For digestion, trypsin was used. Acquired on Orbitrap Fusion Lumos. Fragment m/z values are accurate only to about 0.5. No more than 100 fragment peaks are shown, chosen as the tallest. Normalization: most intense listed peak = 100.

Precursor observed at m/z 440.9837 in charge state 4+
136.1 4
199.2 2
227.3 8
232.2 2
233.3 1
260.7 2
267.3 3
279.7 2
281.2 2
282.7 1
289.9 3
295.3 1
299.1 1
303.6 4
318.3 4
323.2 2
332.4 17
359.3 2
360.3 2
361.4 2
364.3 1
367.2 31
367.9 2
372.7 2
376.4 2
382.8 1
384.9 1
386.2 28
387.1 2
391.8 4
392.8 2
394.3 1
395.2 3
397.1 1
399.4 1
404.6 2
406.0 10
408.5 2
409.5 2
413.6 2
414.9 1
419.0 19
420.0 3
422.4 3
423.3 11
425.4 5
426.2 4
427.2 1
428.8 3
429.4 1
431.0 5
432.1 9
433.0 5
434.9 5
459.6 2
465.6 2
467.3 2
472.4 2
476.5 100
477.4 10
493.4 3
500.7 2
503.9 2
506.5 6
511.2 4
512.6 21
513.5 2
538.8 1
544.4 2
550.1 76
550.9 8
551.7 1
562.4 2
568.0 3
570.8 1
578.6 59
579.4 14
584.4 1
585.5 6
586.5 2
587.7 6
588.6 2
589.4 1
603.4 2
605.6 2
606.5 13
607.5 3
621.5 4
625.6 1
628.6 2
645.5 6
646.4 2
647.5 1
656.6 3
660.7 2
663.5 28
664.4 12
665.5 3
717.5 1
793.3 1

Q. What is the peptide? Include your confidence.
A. ILTDYGFDWHPLRK (0.99)

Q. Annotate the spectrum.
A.
136.1,Imm-Y
199.2,a2
227.3,b2
332.4,b6^2+
367.2,y8^3+
386.2,y9^3+
406.0,b7^2+
419.0,y6^2+
425.4,b4-H2O
476.5,y7^2+
512.6,y12^3+
550.1,y8^2+
578.6,y9^2+
606.5,b5
607.5,b5 isotope
645.5,b6-H2O
646.4,b6-H2O isotope
663.5,b6
664.4,b6 isotope

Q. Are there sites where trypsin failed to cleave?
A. 1 altogether: after R13.

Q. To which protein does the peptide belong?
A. NADH dehydrogenase [ubiquinone] iron-sulfur protein 3 (nad9, F2YI97), residues 132 to 145.

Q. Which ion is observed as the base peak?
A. m/z 476.5 = y7^2+; the last 7 residues (DWHPLRK), charge 2+.